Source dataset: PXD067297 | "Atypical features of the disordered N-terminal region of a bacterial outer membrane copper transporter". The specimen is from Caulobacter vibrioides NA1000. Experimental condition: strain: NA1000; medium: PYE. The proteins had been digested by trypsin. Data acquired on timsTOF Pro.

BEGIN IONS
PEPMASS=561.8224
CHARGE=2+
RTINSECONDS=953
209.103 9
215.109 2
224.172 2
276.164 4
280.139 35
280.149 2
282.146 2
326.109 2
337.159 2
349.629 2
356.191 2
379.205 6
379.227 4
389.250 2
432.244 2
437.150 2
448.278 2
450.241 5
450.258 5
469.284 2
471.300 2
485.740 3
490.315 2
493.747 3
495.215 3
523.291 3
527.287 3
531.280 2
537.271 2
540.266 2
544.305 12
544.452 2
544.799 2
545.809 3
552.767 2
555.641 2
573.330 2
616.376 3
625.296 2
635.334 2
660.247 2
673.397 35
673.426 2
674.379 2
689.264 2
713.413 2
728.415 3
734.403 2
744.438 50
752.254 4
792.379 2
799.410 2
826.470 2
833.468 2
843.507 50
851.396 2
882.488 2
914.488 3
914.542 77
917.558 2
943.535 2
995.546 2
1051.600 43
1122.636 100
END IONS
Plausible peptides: {"AHAVAGQVLTR": 0.99}
Molecular formula: C48H83N17O14 | Monoisotopic mass: 1121.6305 Da | Precursor mass error: -0.3 ppm | Share of listed intensity explained: 79% | Backbone bonds with an ion: 9 of 10 | Protein: PDZ domain family protein (CCNA_00150, A0A0H3C2W3) | Organism: Caulobacter vibrioides | Observed mass: 1121.630 Da
Interpreted peaks: 209.103 b2 | 276.164 y2 | 280.139 b3 | 356.191 int. VAGQ | 379.205 b4 | 389.250 y3 | 450.241 b5 | 471.300 y4-NH3 | 616.376 y5 | 635.334 b7 | 673.397 y6 | 734.403 b8 | 744.438 y7 | 826.470 y8-NH3 | 843.507 y8 | 914.542 y9 | 1051.600 y10 | 1122.636 prec